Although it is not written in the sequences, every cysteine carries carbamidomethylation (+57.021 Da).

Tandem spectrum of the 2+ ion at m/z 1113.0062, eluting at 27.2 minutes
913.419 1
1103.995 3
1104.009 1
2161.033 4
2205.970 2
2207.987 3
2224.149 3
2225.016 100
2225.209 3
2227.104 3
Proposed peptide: GTGTVENHGNVM[Oxidation]VAGTSTDSFK - low, 60%; anything else - low, 40%
Measured neutral mass: 2223.998 Da
Assigned peaks: parent (2225.016), parent-H2O^2+ (1104.009), y9 (913.419)

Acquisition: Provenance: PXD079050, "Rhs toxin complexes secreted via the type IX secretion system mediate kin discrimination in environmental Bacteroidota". Organism: Chryseobacterium nematophagum. Sample conditions: material: culture supernatant (secreted proteins); genotype: wild type; time: overnight culture; extract: TCA precipitation. Protein digestion was performed with trypsin. MS used: timsTOF HT.